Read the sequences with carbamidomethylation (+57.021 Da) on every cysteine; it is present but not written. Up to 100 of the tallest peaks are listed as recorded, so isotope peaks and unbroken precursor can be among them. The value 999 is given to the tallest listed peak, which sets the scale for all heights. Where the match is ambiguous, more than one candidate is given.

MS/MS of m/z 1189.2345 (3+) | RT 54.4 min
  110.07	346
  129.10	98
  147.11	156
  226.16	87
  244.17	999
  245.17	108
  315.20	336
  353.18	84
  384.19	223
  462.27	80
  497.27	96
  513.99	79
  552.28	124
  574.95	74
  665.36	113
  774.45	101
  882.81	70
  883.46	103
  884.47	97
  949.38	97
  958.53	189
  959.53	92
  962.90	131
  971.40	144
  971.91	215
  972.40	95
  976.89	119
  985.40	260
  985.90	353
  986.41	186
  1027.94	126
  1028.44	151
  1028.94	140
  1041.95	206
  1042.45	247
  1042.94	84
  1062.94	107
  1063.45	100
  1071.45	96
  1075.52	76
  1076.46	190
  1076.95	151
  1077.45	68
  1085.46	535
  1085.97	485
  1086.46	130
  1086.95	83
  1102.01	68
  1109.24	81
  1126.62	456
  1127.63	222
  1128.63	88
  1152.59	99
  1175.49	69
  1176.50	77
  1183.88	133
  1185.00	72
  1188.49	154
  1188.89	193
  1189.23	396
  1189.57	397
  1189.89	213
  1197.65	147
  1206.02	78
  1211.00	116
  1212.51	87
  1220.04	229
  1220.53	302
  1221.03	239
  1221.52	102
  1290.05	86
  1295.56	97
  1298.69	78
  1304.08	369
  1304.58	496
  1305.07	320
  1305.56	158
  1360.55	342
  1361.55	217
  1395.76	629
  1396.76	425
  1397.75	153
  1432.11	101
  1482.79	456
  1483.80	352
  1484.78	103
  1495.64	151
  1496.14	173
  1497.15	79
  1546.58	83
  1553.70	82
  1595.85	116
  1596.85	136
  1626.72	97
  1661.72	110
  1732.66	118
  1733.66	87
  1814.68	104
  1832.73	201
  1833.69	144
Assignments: 110.07 -> H immonium, 129.10 -> y1-18, 147.11 -> y1, 226.16 -> y2-18, 244.17 -> y2, 245.17 -> y2 M+1, 315.20 -> y3, 353.18 -> internal PAPS, 384.19 -> internal PSAQ, 462.27 -> y4, 497.27 -> internal PSAQL, 552.28 -> internal PAPSAQ, 774.45 -> y7, 958.53 -> y9, 976.89 -> b18-17(2+), 985.40 -> b18(2+), 985.90 -> b18(2+) M+1, 986.41 -> b18(2+) M+2, 1041.95 -> b19(2+), 1042.45 -> b19(2+) M+1, 1042.94 -> b19(2+) M+2, 1076.46 -> b20-18(2+), 1085.46 -> b20(2+), 1085.97 -> b20(2+) M+1, 1126.62 -> y11, 1127.63 -> y11 M+1, 1128.63 -> y11 M+2, 1175.49 -> b22-18(2+), 1188.89 -> precursor(3+), 1189.23 -> precursor(3+) M+1, 1189.57 -> precursor(3+) M+2, 1197.65 -> y12, 1220.04 -> b23(2+), 1220.53 -> b23(2+) M+1, 1221.03 -> b23(2+) M+2, 1295.56 -> b25-17(2+), 1298.69 -> y13, 1304.08 -> b25(2+), 1304.58 -> b25(2+) M+1, 1305.07 -> b25(2+) M+2, 1305.56 -> b25(2+) M+3, 1360.55 -> b12, 1361.55 -> b12 M+1, 1395.76 -> y14, 1396.76 -> y14 M+1, 1482.79 -> y15, 1483.80 -> y15 M+1, 1832.73 -> b17
Candidate sequences:
1. VEDATEREEEGDEGGQTHLSPTAPAPSAQLFAPK selected as M+1 - 0.90
Share of listed intensity explained: 69%; Measured neutral mass: 3564.682 Da (M+1 peak); Order taken from the database: V1-D12, E13-T17, P24-A25, P26-S27, A28-L30

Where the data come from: The sample comes from Homo sapiens. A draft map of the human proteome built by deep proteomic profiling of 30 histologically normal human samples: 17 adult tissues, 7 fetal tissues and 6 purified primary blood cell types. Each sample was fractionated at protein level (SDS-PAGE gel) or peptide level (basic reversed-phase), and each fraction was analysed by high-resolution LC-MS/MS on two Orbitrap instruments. Sample conditions: clinical group: histologically normal; time: adult; material: spinal cord; extract: basic reversed-phase peptide fractionation; method: basic reversed-phase fractionation, LTQ Orbitrap Elite; fraction: 06. Proteolytic enzyme: trypsin. MS/MS fragmentation: HCD.